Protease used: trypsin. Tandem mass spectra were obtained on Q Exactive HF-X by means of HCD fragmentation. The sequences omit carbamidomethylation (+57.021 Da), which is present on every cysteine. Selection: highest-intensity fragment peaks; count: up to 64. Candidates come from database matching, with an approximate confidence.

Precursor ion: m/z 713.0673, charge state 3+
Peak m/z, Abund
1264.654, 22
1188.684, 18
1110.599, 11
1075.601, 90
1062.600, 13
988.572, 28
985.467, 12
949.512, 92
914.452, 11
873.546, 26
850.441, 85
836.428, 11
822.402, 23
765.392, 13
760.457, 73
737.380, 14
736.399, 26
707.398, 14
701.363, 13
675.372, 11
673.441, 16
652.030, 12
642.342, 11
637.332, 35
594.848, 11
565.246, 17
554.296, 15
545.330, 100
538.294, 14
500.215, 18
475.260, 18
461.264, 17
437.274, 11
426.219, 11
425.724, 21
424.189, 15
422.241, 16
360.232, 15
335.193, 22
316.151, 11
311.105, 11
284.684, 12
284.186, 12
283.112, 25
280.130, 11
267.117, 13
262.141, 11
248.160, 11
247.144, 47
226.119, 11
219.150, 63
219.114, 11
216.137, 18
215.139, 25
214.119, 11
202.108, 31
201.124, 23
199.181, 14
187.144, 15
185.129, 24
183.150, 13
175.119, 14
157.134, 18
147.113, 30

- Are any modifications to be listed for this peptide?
  No, none to report.

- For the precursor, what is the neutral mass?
  2136.180 Da, the result of (m/z minus 1.00728) times 3.

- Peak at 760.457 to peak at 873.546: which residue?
  The gap is 113.089, which matches leucine or isoleucine (L/I), residue mass 113.084.

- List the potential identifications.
  LATDHVVNVLSDISKPISTK
Reliability: 0.99

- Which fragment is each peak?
  * 147.113 = y1
* 157.134 = a2
* 185.129 = b2
* 201.124 = internal LS
* 214.119 = internal VN
* 216.137 = internal SK
* 248.160 = y2
* 316.151 = internal LSD
* 335.193 = y3
* 425.724 = b8^2+
* 437.274 = y8^2+
* 475.260 = b9^2+
* 545.330 = y5
* 594.848 = y11^2+
* 637.332 = b6
* 675.372 = y19^3+
* 707.398 = precursor-NH3^3+
* 736.399 = b7
* 760.457 = y7
* 850.441 = b8
* 873.546 = y8
* 949.512 = b9
* 988.572 = y9
* 1062.600 = b10
* 1075.601 = y10
* 1188.684 = y11
* 1264.654 = b12